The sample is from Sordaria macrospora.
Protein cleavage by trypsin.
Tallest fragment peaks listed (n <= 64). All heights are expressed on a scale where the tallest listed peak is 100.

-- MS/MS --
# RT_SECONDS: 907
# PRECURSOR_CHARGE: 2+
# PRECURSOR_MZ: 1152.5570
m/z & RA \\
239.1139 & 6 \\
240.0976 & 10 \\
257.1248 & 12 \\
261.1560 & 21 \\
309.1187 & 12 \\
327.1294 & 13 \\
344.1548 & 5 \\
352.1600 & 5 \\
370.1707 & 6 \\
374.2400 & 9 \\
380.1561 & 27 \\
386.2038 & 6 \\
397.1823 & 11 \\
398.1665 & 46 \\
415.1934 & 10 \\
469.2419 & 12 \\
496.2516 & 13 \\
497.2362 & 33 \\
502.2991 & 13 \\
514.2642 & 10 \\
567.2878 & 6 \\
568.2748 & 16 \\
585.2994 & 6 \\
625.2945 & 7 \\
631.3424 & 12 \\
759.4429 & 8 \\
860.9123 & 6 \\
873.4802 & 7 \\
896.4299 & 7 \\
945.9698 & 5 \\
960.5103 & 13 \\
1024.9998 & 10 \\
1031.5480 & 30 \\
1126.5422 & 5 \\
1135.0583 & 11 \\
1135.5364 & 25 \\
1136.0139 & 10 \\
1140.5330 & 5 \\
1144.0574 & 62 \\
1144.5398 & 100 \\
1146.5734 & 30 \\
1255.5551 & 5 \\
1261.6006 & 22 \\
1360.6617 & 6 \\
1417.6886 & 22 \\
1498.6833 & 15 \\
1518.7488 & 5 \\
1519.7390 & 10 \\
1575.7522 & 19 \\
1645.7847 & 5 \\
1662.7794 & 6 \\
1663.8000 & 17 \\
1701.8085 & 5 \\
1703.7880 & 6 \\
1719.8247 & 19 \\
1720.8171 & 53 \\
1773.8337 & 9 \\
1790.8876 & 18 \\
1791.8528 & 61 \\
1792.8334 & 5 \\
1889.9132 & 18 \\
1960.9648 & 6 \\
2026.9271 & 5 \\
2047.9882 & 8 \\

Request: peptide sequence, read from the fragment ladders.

Precursor record: m/z 1152.5570 | charge 2+ | neutral mass 2303.099 Da.

y ions in order from the C-terminus, measured from water plus a proton (19.018):
y2 261.1560: +242.1382 = possibly E + L/I, or K + N (order not shown)
y3 374.2400: +113.0840 = L/I
y4 502.2991: +128.0591 = Q
y5 631.3424: +129.0433 = E
y6 759.4429: +128.1005 = K
y7 873.4802: +114.0373 = N
y8 960.5103: +87.0301 = S
y9 1031.5480: +71.0377 = A
y10 1146.5734: +115.0254 = D
y11 1261.6006: +115.0272 = D
y12 1360.6617: +99.0611 = V
y13 1417.6886: +57.0269 = G
y14 1518.7488: +101.0602 = T
y15 1575.7522: +57.0034 = G
y16 1662.7794: +87.0272 = S
y(n) 1889.9132: +227.1338 = possibly A + R, or L/I + N, or Q + V (order not shown)
y(n) 1960.9648: +71.0516 = A
y(n) 2047.9882: +87.0234 = S
Difference between MH+ and the last y ion: 256.12 = a mass that would fit Q + Q

b series read N-terminus first; origin at a proton (1.007):
b2 257.1248: +256.1175 = a mass that would fit Q + Q
b3 344.1548: +87.0300 = S
b4 415.1934: +71.0386 = A
b5 514.2642: +99.0708 = V
b6 585.2994: +71.0352 = A

The complement of y 1662.7794 lies 57.04 from b 585.2994: G

The steps fix [256.1175 Da]SAVAGSGTGVDDASNKEQL[242.1382 Da], where a mass stands for residues that they leave open. Each L may be isoleucine.

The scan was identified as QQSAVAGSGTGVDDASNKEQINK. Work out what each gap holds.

The gap of 256.1175 is QQ, calculated 256.117.
The gap of 242.1382 is NK, calculated 242.138.
Its calculated mass is 2303.099 Da, and the precursor gives 2303.099.

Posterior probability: 0.99
Peaks accounted for:
- 261.16: y2
- 374.24: y3
- 502.30: y4
- 631.34: y5
- 759.44: y6
- 873.48: y7
- 960.51: y8
- 1031.55: y9
- 1146.57: y10
- 1261.60: y11
- 1360.66: y12
- 1417.69: y13
- 1518.75: y14
- 1575.75: y15
- 1662.78: y16
- 1719.82: y17
- 1889.91: y19
- 1960.96: y20
- 2047.99: y21
- 257.12: b2
- 344.15: b3
- 415.19: b4
- 514.26: b5
- 585.30: b6
- 1645.78: y16-NH3
- 1701.81: y17-H2O
- 1773.83: y18-NH3
- 239.11: b2-H2O
- 240.10: b2-NH3
- 327.13: b3-NH3
- 397.18: b4-H2O
- 398.17: b4-NH3
- 496.25: b5-H2O
- 497.24: b5-NH3
- 567.29: b6-H2O
- 568.27: b6-NH3
- 625.29: b7-NH3
- 1140.53: b13-H2O
- 1255.56: b14-H2O
- 2026.93: b21-NH3
- 1144.06: prec-NH3++
- 386.20: internal-KEQ